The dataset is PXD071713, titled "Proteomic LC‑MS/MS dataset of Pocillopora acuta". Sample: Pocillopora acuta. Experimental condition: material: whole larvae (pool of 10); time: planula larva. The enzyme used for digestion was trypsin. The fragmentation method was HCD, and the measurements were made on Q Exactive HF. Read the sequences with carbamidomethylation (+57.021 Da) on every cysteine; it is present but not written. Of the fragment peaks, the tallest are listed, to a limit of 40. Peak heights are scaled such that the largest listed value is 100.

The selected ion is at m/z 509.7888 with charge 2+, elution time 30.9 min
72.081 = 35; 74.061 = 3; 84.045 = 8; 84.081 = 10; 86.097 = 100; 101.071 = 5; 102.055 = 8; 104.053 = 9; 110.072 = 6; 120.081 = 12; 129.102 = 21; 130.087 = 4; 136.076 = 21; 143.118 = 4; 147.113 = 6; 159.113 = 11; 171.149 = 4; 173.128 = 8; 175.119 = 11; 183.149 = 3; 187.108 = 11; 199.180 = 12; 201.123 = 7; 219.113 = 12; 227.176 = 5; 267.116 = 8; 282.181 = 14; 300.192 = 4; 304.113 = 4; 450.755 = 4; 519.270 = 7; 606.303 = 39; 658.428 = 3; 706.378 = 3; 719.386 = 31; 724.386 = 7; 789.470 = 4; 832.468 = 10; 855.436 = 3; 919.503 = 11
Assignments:
175.12  y1 +R
519.27  y4 +ACL
606.30  y5 +S
719.39  y6 +L
832.47  y7 +I
919.50  y8 +S
187.11  b2 +VS
300.19  b3 +I
282.18  b3-H2O
159.11  a2
173.13  internal SI-CO
199.18  internal IL-CO
201.12  internal SI
227.18  internal IL
72.08  imm V
86.10  imm L/I
Likeliest peptide: VSILSACLR
Confidence in the match: almost certain
Mods: only the fixed ones
Precursor mass error: -1.0 ppm
Share of listed intensity explained: 65%
Cleavages seen: 6 of 8
Precursor neutral mass: 1017.563 Da
Order taken from the database: A6-L8